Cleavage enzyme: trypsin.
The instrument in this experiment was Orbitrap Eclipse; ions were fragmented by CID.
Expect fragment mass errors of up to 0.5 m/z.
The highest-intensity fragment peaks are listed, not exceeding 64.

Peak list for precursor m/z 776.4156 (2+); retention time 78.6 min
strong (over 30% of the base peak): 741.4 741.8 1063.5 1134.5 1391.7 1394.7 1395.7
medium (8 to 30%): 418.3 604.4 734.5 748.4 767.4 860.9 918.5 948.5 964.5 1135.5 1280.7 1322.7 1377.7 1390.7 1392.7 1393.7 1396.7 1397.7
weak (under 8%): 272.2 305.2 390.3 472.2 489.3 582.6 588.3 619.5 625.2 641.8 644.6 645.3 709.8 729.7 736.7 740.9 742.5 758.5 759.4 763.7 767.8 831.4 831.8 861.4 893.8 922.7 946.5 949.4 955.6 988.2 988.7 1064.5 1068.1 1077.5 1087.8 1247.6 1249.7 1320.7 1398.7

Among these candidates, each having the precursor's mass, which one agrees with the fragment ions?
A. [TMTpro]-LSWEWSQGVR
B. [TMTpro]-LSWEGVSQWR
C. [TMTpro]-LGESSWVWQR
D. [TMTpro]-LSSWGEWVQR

Answer: C
Number of matched b and y ions: 4 for A, 6 for B, 12 for C and 6 for D.

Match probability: 0.99
Assigned peaks: y9 (1134.5) | b7 (1063.5) | y7 (948.5) | b1 (418.3) | b9 (1377.7) | b6 (964.5) | b3 (604.4) | y9 iso1 (1135.5) | prec-H2O²⁺ (767.4) | y3-NH3 (472.2) | b7 iso1 (1064.5) | y3 (489.3) | a1 (390.3) | b8 (1249.7) | y7 iso1 (949.4) | y6 (861.4) | b6-H2O (946.5) | y4 (588.3) | y8 (1077.5)